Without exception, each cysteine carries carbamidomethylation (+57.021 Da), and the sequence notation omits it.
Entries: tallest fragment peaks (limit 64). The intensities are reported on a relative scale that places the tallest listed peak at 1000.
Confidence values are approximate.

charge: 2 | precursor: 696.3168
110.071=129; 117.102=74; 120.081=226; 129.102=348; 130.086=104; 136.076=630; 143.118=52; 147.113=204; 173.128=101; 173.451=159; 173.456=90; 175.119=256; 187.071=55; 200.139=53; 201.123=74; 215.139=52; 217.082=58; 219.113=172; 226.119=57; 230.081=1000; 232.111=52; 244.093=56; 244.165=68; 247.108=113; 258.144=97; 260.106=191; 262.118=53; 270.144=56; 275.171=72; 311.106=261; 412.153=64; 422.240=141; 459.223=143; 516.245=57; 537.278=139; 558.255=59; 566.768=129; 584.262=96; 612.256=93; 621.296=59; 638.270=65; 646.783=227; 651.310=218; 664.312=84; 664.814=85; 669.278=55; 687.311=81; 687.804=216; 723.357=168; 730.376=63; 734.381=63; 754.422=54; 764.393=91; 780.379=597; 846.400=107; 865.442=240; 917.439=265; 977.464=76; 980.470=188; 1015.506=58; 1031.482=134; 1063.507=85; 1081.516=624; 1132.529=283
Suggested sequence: YM[+15.9949]TDTINDFQK
Posterior probability: 0.90
PTMs: oxidation on M2
Intensity explained: 42%
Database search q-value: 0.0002
Organism: Sulfurospirillum multivorans
Residues whose order the peaks leave open: Y1-M2, N7-D8
What each peak is: 120.081: immonium F; 129.102: y1-H2O; 130.086: y1-NH3; 136.076: immonium Y; 147.113: y1; 247.108: b2-CH4SO; 258.144: y2-NH3; 275.171: y2; 311.106: b2; 412.153: b3; 422.240: y3; 651.310: y5; 664.312: parent-CH4SO++; 664.814: parent-CH4SO++ M+1; 687.311: parent-H2O++; 687.804: parent-NH3++; 764.393: y6; 865.442: y7; 980.470: y8; 1063.507: y9-H2O; 1081.516: y9

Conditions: Species listed for the study: Sulfurospirillum multivorans and Sulfurospirillum cavolei NBRC 109482. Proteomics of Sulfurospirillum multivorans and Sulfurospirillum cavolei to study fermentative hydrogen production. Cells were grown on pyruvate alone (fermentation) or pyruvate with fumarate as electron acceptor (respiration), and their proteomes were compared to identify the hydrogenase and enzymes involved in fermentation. The proteins had been digested by trypsin. Acquired on Orbitrap Fusion with HCD.